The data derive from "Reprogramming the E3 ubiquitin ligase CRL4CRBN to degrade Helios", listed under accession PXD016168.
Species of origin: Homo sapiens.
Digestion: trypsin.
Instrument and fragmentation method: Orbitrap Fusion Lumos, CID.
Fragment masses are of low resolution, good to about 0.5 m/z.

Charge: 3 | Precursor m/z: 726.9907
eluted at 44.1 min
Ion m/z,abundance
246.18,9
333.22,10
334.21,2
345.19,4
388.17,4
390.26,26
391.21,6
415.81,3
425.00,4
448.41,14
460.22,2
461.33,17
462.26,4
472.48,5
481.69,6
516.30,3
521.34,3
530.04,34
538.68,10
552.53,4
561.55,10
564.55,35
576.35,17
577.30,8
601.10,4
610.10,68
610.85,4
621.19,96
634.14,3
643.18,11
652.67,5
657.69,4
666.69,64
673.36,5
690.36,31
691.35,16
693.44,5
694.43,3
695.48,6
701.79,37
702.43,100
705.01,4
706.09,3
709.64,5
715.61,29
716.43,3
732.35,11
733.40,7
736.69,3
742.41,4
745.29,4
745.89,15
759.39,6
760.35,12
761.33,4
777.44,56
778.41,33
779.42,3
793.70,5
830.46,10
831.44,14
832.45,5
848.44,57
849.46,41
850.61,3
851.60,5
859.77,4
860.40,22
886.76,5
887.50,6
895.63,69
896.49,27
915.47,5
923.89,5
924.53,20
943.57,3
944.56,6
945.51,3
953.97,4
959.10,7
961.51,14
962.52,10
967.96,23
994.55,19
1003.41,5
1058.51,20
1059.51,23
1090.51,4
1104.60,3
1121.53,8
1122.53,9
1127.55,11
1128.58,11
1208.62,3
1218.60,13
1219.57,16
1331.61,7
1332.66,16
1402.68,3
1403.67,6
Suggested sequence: (tmt)-DDSGQYYC(cam)IASNDAGSAR [99%]
Modified residues: a TMT 6/10/11-plex tag on the N-terminus and carbamidomethylation on C8; Molecular formula: C86[13C]4H136N25[15N]O35S; Calculated mass: 2177.9487 Da; Error: +0.7 ppm; Matched intensity: 50%; Protein: Junctional adhesion molecule C (JAM3, Q9BX67); Protein positions: 212-229; Precursor neutral mass: 2177.950 Da
Interpreted peaks:
* 895.63 = b14++
* 666.69 = b9++
* 848.44 = y9
* 777.44 = y8
* 701.79 = b10++
* 530.04 = b7++
* 778.41 = y8 isotope
* 690.36 = y7
* 715.61 = y13-H2O++
* 390.26 = y4
* 1058.51 = b7
* 461.33 = y5
* 576.35 = y6
* 691.35 = y7 isotope
* 831.44 = y9-NH3
* 448.41 = b6++
* 961.51 = y10
* 1218.60 = b8
* 760.35 = y8-NH3
* 732.35 = b5
* 643.18 = y12++
* 962.52 = y10 isotope
* 830.46 = y9-H2O
* 561.55 = y11++
* 333.22 = y3
* 246.18 = y2
* 1121.53 = y11
* 577.30 = y6 isotope
* 1331.61 = b9
* 733.40 = b5 isotope
* 759.39 = y8-H2O
* 391.21 = y4 isotope
* 832.45 = y9-NH3 isotope
* 673.36 = y7-NH3
* 761.33 = y8-NH3 isotope
* 345.19 = b1
* 462.26 = y5 isotope
* 425.00 = y9++
* 1402.68 = b10
* 943.57 = y10-H2O
* 460.22 = b2